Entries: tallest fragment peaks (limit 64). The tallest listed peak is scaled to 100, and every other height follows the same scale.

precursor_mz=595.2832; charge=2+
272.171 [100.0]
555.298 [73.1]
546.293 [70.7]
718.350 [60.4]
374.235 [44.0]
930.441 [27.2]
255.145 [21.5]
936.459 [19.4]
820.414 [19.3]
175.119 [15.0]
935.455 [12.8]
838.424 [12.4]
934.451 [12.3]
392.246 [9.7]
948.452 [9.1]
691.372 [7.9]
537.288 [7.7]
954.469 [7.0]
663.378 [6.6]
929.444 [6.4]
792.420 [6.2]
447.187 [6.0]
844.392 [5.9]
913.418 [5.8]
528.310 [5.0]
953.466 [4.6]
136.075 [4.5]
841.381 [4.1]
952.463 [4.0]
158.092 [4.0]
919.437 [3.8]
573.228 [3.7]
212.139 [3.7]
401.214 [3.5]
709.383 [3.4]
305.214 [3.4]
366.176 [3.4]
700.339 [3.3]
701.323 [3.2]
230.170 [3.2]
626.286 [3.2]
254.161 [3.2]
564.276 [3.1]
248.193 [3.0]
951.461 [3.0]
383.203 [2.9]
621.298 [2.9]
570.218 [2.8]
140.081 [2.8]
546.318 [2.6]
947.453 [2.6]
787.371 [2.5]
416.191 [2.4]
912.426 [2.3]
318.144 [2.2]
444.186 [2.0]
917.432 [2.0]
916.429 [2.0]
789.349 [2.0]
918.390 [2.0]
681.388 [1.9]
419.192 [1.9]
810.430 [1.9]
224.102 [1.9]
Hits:
#1 (tmtpro)-S(ph)PGYEPR, probability 99%
Mods: a TMTpro tag on the N-terminus and phosphorylation on S1
Formula: C43[13C]7H78N11[15N]2O18P
Monoisotopic mass: 1188.5501 Da
Explained intensity: 51%
Backbone bonds with an ion: 6 of 6
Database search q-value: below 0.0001
Protein: Zinc finger protein 768 (ZNF768, Q9H5H4)
Taxon: Homo sapiens
Observed mass: 1188.552 Da
Order taken from the database: none
Peak labels: [(272.171, "y2"), (546.293, "prec-H3PO4^2"), (718.350, "y6"), (255.145, "y2-NH3"), (820.414, "b5-H3PO4"), (175.119, "y1"), (691.372, "b4-H3PO4"), (447.187, "int PGYE"), (528.310, "b3-H3PO4"), (136.075, "imm Y"), (158.092, "y1-NH3"), (401.214, "y3"), (305.214, "whole tag"), (700.339, "y6-H2O"), (701.323, "y6-NH3"), (626.286, "b3"), (254.161, "y2-H2O"), (564.276, "y4"), (383.203, "y3-H2O"), (621.298, "y5"), (318.144, "int PGY"), (789.349, "b4"), (918.390, "b5")]

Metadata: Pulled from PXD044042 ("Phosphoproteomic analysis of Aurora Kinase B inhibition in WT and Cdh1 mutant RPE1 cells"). Sample: Homo sapiens. Sample details: strain: RPE1; material: cells; tmt mix: wild type and Cdh1 mutant, barasertib and untreated. Enzyme used for proteolysis: trypsin. MS instrument: Orbitrap Eclipse | fragmentation: HCD.